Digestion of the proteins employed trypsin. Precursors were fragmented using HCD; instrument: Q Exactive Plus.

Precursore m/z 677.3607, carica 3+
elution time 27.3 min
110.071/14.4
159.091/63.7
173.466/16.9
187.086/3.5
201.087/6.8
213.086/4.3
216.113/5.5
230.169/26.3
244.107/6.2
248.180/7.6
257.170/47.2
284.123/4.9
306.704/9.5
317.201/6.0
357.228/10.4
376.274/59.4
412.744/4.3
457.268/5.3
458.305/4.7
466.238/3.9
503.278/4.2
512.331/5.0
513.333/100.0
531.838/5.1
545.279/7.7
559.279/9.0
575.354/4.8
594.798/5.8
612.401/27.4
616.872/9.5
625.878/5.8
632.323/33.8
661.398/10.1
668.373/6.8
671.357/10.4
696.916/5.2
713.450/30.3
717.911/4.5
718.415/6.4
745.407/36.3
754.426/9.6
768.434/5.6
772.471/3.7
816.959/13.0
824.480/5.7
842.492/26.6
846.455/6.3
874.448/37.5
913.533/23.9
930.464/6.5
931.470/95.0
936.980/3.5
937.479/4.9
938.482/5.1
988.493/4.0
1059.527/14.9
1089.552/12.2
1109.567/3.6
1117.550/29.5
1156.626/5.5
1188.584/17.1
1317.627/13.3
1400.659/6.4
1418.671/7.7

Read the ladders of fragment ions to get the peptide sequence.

Precursor neutral mass is 2029.060 Da (m/z 677.3607, charge state 3+).

y ions: C-terminus first, starting mass water plus a proton (19.018):
y1 376.274: +357.256 = K(+229.16)
y2 513.333: +137.059 = H
y3 612.401: +99.068 = V
y4 713.450: +101.049 = T
y5 842.492: +129.042 = E
y6 913.533: +71.041 = A
y8 1156.626: +243.093 = a mass that would fit D + Q, or E + N, or G + W
Mass difference, last y ion to MH+: 873.44 = a gap, not read here

b series | from N-terminus | start H+ (1.007):
b1 317.201: +316.194 = S with the terminal +229.16
b2 503.278: +186.077 = W
b3 632.323: +129.045 = E
b4 745.407: +113.084 = L/I
b5 874.448: +129.041 = E
b6 931.470: +57.022 = G
b7 1117.550: +186.080 = W
b8 1188.584: +71.034 = A
b9 1317.627: +129.043 = E
b10 1418.671: +101.044 = T
MH+ less water exceeds the last b ion by 593.39, corresponding to a gap, not read here

Sequence matched: [+229.1629]-SWEIEGWAETVHK[+229.1629] (theoretical mass 2029.067 Da). Caveat: nothing in these steps tells L from I.

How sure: very strong
Assigned peaks:
513.333,y2
931.470,b6
159.091,imm. W
376.274,y1
257.170,y2++
874.448,b5
745.407,b4
632.323,b3
713.450,y4
1117.550,b7
612.401,y3
842.492,y5
230.169,cleaved tag
913.533,y6
1188.584,b8
110.071,imm. H
1317.627,b9
1089.552,a7
671.357,prec-H2O+++
357.228,y4++
306.704,y3++
1418.671,b10
201.087,internal-AE
1400.659,b10-H2O
846.455,a5
244.107,internal-GW
317.201,b1
824.480,y5-H2O
216.113,internal-GW-CO
1156.626,y8
457.268,y6++
412.744,y5-H2O++
503.278,b2